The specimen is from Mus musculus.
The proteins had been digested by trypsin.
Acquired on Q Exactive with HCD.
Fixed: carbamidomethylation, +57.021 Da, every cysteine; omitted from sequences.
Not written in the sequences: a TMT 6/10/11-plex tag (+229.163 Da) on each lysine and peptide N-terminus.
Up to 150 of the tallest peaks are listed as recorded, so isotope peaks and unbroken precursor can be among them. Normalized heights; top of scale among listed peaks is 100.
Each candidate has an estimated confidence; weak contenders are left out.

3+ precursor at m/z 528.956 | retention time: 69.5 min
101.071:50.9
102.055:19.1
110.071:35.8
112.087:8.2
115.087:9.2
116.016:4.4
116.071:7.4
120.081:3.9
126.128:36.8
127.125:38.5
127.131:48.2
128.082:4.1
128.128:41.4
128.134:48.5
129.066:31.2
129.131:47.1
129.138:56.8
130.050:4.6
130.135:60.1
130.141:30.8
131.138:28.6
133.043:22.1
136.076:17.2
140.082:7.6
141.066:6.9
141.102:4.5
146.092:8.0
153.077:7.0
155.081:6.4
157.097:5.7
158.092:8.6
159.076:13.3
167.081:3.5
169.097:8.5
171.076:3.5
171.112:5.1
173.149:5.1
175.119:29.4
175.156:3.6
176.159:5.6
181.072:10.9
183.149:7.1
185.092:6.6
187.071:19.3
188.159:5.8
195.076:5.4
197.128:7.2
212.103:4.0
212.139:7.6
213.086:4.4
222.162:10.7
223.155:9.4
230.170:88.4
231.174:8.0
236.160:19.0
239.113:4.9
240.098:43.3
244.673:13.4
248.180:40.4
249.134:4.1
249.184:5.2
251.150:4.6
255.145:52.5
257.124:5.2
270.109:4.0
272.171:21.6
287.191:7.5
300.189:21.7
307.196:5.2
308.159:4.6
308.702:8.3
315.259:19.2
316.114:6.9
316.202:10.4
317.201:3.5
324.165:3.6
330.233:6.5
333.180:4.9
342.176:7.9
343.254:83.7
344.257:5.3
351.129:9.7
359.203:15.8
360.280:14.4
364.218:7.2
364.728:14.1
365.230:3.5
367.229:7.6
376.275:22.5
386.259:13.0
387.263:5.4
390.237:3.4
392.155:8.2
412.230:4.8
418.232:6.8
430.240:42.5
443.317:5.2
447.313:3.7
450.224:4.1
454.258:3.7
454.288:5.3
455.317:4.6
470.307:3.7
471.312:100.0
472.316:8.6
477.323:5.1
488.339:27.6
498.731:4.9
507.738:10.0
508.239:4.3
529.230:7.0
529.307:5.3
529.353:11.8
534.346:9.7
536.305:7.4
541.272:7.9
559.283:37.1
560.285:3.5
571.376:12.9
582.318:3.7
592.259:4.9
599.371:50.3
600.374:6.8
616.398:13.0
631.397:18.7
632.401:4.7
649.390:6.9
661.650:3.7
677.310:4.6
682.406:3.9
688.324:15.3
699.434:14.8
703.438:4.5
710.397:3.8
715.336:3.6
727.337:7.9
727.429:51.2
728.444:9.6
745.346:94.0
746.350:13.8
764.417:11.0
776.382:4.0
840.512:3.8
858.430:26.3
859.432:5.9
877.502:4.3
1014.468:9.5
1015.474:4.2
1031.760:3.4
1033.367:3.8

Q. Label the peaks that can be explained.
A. y1 +R (175.12), y2 +P (272.17), y3 +S (359.20), y4 +A (430.24), y5 +E (559.28), y6 +E (688.32), y7 +G (745.35), y8 +L (858.43), b1 +I (343.25), b2 +Q (471.31), b3 +Q (599.37), b4 +Q (727.43), b5 +L (840.51), y1-NH3 (158.09), y2-NH3 (255.15), y3-NH3 (342.18), y4-H2O (412.23), y5-H2O (541.27), y7-H2O (727.34), b2-NH3 (454.29), b4-NH3 (710.40), a1 (315.26), a2 (443.32), a3 (571.38), a4 (699.43), AS-H2O internal (141.07), SP-CO internal (157.10), AS internal (159.08), SP-H2O internal (167.08), LG internal (171.11), SP internal (185.09), GE internal (187.07), QQ internal (257.12), GEE internal (316.11), imm. Q (101.07), imm. E (102.06), imm. R-NH3 (112.09), whole tag (230.17), reporter ion (126.13), reporter ion (127.13), reporter ion (127.13), reporter ion (128.13), reporter ion (128.13), reporter ion (129.13), reporter ion (129.14), reporter ion (130.14), reporter ion (130.14), reporter ion (131.14), whole tag+i (231.17), b1+i (344.26), b2+i (472.32), y5+i (560.29), b3+i (600.37), y7+i (746.35), y8+i (859.43)

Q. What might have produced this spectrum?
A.
1. IQQQLGEEASPR: 0.99
Probably mixed in: HSQTTDDPLCPPGTK (4+, m/z 528.78): y1 (376.28), b2 (454.26), y2 (477.32), y3 (534.35), b3 (582.32), y4 (631.40), b7 (1014.47)